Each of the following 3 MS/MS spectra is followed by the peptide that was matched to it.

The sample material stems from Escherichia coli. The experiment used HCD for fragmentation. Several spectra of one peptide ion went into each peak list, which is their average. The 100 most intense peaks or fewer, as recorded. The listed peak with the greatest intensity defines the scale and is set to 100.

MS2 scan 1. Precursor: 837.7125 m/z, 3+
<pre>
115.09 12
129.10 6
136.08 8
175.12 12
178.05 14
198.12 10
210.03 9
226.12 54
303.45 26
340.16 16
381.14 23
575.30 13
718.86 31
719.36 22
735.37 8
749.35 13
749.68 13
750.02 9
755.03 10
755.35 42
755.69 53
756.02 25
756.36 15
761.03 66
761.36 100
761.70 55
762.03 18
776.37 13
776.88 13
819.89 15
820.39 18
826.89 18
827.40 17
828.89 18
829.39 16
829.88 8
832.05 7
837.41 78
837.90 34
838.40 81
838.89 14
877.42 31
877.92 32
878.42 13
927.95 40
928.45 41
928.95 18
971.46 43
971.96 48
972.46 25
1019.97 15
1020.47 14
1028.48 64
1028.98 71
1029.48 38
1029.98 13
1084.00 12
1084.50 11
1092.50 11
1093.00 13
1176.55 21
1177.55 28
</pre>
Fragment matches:
y1	175.12
internal-PQ-CO	198.12
internal-PQ	226.12
internal-PQN	340.16
y10(2+)	575.30
y13(2+)	718.86
y13(2+) isotope	719.36
y21(3+)	761.03
y21(3+) isotope	761.36
y21(3+) 2nd isotope	761.70
y21(3+) 3rd isotope	762.03
y14(2+)	776.37
y14(2+) isotope	776.88
y15(2+)	826.89
y15(2+) isotope	827.40
y16(2+)	877.42
y16(2+) isotope	877.92
y16(2+) 2nd isotope	878.42
y17(2+)	927.95
y17(2+) isotope	928.45
y17(2+) 2nd isotope	928.95
y18(2+)	971.46
y18(2+) isotope	971.96
y18(2+) 2nd isotope	972.46
y19-NH3(2+)	1019.97
y19-NH3(2+) isotope	1020.47
y19(2+)	1028.48
y19(2+) isotope	1028.98
y19(2+) 2nd isotope	1029.48
y19(2+) 3rd isotope	1029.98
y20-NH3(2+)	1084.00
y20-NH3(2+) isotope	1084.50
y20(2+)	1092.50
y20(2+) isotope	1093.00
Candidate peptides:
1. DDPQNSTTTDTGETPRIEGFSSR (good, 90%)
Mods: none; Matched intensity: 62%; Protein: Colicin I receptor (cirA, P17315); Species: Escherichia coli

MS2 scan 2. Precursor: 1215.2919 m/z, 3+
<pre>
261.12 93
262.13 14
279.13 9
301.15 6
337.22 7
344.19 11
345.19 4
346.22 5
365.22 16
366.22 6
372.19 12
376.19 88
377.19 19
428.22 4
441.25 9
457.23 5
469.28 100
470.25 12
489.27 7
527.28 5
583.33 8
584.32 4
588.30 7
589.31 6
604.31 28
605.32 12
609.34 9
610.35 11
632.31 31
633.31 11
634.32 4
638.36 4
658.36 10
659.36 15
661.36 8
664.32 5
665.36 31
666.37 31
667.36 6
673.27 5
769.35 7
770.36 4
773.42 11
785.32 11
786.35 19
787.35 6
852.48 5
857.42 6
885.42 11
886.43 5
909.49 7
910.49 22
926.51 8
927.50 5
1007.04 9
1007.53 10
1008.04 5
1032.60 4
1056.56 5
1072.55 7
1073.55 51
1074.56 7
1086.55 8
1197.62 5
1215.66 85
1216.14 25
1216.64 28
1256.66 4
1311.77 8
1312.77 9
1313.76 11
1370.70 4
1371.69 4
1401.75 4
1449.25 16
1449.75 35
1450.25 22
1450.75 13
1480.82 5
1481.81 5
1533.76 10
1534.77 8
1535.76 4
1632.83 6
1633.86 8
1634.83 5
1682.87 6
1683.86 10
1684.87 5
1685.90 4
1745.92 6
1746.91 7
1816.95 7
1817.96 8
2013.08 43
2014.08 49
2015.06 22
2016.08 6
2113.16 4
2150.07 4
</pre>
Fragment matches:
y6	664.32
y19(2+)	1007.04
y19(2+) isotope	1007.53
y19(2+) 2nd isotope	1008.04
y20(2+)	1056.56
y10	1086.55
y12	1256.66
y13	1370.70
y13 isotope	1371.69
y27(2+)	1449.25
y27(2+) isotope	1449.75
y27(2+) 2nd isotope	1450.25
y27(2+) 3rd isotope	1450.75
y14	1533.76
y14 isotope	1534.77
y14 2nd isotope	1535.76
y15	1632.83
y15 isotope	1633.86
y16	1745.92
y16 isotope	1746.91
y17	1816.95
y17 isotope	1817.96
y19	2013.08
y19 isotope	2014.08
y19 2nd isotope	2015.06
y19 3rd isotope	2016.08
Candidate peptides:
1. DLQHPRLDEVAEEVPVALVYNGISHVVMMASPK (good, 90%)
Mods: none; Matched intensity: 23%; Protein: Sulfur carrier protein FdhD (fdhD, P32177); Species: Escherichia coli

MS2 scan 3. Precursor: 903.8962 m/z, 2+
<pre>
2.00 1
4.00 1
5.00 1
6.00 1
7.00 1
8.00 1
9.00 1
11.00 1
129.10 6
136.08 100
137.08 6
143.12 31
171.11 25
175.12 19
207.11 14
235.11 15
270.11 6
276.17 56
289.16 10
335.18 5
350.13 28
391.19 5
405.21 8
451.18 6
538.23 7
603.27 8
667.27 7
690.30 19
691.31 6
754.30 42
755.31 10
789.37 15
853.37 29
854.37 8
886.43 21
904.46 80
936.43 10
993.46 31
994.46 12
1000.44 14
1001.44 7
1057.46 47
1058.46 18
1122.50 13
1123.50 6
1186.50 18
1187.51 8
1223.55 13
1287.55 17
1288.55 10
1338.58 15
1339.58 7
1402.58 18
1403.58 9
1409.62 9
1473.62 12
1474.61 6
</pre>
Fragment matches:
imm Y	136.08
imm Y isotope	137.08
a2	143.12
b2	171.11
y1	175.12
internal-YA-CO	207.11
internal-YA	235.11
y2	276.17
internal-YAD	350.13
y3	391.19
b4	405.21
internal-YADT	451.18
y4	538.23
b6-H2O	603.27
y5	667.27
y6-CH4SO	690.30
y6-CH4SO isotope	691.31
y6	754.30
y6 isotope	755.31
y7-CH4SO	789.37
y7	853.37
y7 isotope	854.37
y8-CH4SO	936.43
y9-CH4SO	993.46
y9-CH4SO isotope	994.46
y8	1000.44
y8 isotope	1001.44
y9	1057.46
y9 isotope	1058.46
b11-H2O	1122.50
b11-H2O isotope	1123.50
y10	1186.50
y10 isotope	1187.51
y11-CH4SO	1223.55
y11	1287.55
y11 isotope	1288.55
y12-CH4SO	1338.58
y12-CH4SO isotope	1339.58
y12	1402.58
y12 isotope	1403.58
y13-CH4SO	1409.62
y13	1473.62
y13 isotope	1474.61
Candidate peptides:
1. AVYADTEGFVSEM[Oxidation]DTR (firm, 99%)
Mods: oxidation on M13; Matched intensity: 86%; Protein: Thymidine phosphorylase (deoA, P07650); Species: Escherichia coli